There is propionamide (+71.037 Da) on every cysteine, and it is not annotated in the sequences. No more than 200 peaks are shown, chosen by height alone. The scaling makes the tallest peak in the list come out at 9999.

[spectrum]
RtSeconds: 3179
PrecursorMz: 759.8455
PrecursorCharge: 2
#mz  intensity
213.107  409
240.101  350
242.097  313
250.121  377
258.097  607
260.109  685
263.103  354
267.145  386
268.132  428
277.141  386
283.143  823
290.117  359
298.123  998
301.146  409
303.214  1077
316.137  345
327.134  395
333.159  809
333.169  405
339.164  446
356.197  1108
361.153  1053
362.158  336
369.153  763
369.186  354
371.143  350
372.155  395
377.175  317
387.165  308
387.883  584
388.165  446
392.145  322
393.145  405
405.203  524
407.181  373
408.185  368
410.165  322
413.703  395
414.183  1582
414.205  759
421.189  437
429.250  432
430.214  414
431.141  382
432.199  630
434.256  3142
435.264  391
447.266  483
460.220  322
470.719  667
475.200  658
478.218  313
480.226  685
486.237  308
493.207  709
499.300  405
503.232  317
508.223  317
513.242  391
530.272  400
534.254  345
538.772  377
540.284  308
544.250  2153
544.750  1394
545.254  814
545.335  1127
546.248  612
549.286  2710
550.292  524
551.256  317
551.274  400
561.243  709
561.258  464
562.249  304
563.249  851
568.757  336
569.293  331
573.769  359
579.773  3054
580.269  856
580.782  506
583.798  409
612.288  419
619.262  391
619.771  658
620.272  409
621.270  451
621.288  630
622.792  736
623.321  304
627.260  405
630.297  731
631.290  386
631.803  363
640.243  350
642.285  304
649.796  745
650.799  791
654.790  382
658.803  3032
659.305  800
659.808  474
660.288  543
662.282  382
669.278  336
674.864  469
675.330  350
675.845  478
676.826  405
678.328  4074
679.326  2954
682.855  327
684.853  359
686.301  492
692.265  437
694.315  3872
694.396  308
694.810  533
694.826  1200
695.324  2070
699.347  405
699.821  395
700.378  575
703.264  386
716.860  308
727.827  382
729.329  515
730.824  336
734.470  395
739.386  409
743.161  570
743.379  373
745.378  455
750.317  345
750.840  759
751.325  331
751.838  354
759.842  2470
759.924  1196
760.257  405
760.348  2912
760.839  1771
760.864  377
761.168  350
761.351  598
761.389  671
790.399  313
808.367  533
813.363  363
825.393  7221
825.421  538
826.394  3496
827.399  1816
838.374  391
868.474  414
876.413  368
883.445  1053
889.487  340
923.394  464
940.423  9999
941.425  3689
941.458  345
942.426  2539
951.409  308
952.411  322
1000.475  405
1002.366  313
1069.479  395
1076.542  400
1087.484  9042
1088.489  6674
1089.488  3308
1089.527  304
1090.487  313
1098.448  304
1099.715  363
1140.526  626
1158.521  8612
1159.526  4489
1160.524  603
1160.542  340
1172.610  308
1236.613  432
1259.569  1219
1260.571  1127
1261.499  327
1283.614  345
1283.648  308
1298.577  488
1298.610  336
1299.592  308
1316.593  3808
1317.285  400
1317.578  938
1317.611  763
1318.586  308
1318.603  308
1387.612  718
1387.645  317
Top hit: MAGTAFDFEN(deam)MKR [firm, 99%]
Modifications: deamidation on N10; Theoretical neutral mass: 1517.6643 Da; Precursor error: +8.0 ppm; Intensity explained: 64%; Bond coverage: 11 of 12; Species: Homo sapiens; Measured neutral mass: 1517.676 Da; Order not shown by the fragments: K12-R13
Assigned peaks:
242.097  b3-H2O
260.109  b3
263.103  FD internal
303.214  y2
333.159  a4
361.153  b4
362.158  b4 isotope
392.145  DFE internal
414.183  b5-H2O
432.199  b5
434.256  y3
435.264  y3 isotope
470.719  y7²⁺
544.250  y8²⁺
544.750  y8²⁺ isotope
545.254  y8²⁺ 2nd isotope
549.286  y4
550.292  y4 isotope
561.243  b6-H2O
562.249  b6-H2O isotope
579.773  y9²⁺
580.269  y9²⁺ isotope
621.288  y10-H2O²⁺
630.297  y10²⁺
649.796  y11-H2O²⁺
658.803  y11²⁺
659.305  y11²⁺ isotope
659.808  y11²⁺ 2nd isotope
678.328  y5
679.326  y5 isotope
694.315  y12²⁺
694.810  y12²⁺ isotope
750.840  precursor-H2O²⁺
759.842  precursor²⁺
760.348  precursor²⁺ isotope
808.367  y6-NH3
825.393  y6
826.394  y6 isotope
827.399  y6 2nd isotope
923.394  y7-NH3
940.423  y7
941.425  y7 isotope
942.426  y7 2nd isotope
1069.479  y8-H2O
1087.484  y8
1088.489  y8 isotope
1089.488  y8 2nd isotope
1090.487  y8 3rd isotope
1140.526  y9-H2O
1158.521  y9
1159.526  y9 isotope
1160.524  y9 2nd isotope
1259.569  y10
1260.571  y10 isotope
1298.577  y11-H2O
1316.593  y11
1387.612  y12

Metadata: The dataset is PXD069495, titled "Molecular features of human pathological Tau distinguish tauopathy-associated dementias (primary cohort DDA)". Sampled organism(s): Homo sapiens. Sample conditions: material: cerebral cortex; clinical group: Alzheimer disease; extract: sarkosyl-insoluble fraction. For digestion, trypsin was used. These spectra were measured on timsTOF Pro.